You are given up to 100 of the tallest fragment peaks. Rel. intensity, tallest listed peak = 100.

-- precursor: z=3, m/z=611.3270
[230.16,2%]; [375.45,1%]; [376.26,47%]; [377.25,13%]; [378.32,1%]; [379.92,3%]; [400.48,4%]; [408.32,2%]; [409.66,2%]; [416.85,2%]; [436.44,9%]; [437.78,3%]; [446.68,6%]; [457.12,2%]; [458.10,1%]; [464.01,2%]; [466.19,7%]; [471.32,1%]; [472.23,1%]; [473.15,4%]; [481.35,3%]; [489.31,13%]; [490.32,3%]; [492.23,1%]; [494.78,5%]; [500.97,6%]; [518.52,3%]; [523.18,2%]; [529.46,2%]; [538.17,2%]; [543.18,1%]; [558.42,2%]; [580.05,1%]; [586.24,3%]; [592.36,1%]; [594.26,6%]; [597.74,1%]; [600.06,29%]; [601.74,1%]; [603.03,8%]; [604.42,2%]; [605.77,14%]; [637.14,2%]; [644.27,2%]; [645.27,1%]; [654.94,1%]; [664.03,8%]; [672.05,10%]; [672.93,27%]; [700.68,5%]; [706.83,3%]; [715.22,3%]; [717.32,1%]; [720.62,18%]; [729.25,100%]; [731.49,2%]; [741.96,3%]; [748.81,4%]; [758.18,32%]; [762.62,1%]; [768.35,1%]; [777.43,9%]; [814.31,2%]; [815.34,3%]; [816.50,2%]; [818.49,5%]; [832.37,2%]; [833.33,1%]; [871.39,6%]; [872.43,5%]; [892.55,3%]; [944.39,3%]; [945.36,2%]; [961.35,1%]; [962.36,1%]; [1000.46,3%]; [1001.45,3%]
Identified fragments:
ion	m/z
y1	376.26
y2	489.31
y5	832.37
y5++	416.85
y6++	481.35
b4	758.18
b5	871.39
b5++	436.44
b6	1000.46
b9++	672.05
b10++	729.25
y5-NH3	815.34
y6-NH3	944.39
y1 isotope	377.25
y2 isotope	490.32
y5 isotope	833.33
y6-NH3 isotope	945.36
Plausible peptides:
  [TMT6plex]-NNWNIEDNNIK[TMT6plex], probability 99%
Molecular formula: C74[13C]8H128N20[15N]2O25
Theoretical neutral mass: 1830.9630 Da
Share of listed intensity explained: 51%
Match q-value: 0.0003
Source protein: Copper-transporting ATPase 1 (ATP7A, Q04656)
Location: 1133-1143
Neutral mass: 1830.959 Da

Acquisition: The sample derives from Homo sapiens. Conditions of this sample: material: nuclear lysate; extract: streptavidin enrichment of biotin-tagged chromatin proteins. Digestion of the proteins employed trypsin. MS instrument: LTQ Orbitrap | fragmentation: CID. MS2 resolution: low (0.5 m/z tolerance).